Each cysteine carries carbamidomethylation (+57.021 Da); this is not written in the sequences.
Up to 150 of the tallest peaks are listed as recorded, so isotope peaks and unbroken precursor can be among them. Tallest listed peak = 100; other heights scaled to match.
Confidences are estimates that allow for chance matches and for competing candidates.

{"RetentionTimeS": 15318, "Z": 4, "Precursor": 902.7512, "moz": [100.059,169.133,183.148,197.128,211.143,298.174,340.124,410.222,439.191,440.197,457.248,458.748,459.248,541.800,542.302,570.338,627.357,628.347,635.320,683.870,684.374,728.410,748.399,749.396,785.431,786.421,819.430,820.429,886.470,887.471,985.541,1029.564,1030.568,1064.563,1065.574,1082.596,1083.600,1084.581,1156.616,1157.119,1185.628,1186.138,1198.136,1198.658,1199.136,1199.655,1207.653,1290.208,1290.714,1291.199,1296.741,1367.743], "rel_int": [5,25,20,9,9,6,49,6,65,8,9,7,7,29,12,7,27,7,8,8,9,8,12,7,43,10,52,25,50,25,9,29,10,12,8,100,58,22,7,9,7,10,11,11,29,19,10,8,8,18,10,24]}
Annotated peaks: 457.248 = y4 | 570.338 = y5 +I | 627.357 = y6 +G | 728.410 = y7 +T | 785.431 = y8 +G | 886.470 = y9 +T | 985.541 = y10 +V | 1082.596 = y11 +P | 541.800 = y11++ | 1367.743 = y14 +ATI | 684.374 = y14++ | 1290.208 = y25++ | 340.124 = b3 +DSH | 439.191 = b4 +V | 635.320 = b6 +PV | 748.399 = b7 +L | 819.430 = b8 +A | 410.222 = b8++ | 458.748 = b9++ +P | 1029.564 = b10 +L | 1296.741 = b13 +PIG | 1064.563 = b20++ | 1156.616 = b22++ +LA | 1198.136 = b23-H2O++ | 169.133 = int(VP-CO) | 183.148 = int(PL-CO) | 197.128 = int(VP) | 211.143 = int(PL) | 298.174 = int(PVT) | 440.197 = b4 M+1 | 459.248 = b9++ M+1 | 542.302 = y11++ M+1 | 749.396 = b7 M+1 | 820.429 = b8 M+1 | 887.471 = y9 M+1 | 1030.568 = b10 M+1 | 1083.600 = y11 M+1 | 1157.119 = b22++ M+1 | 1290.714 = y25++ M+1
Match: DSHVPVLAPLPIGFAVFMVHLATIPVTGTGINPAR
Confidence in the match: high, 99%
Alternative assignments: none close
Theoretical neutral mass: 3606.9749 Da; Precursor mass error: +0.2 ppm; Matched intensity: 83%; Bonds covered: 19 of 34; Observed mass: 3606.976 Da; Order not fixed by the main ion series: D1-H3, P5-V6, P11-G13, F14-H20, T23-I24, N32-R35

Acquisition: Protein cleavage by trypsin. The instrument was Q Exactive.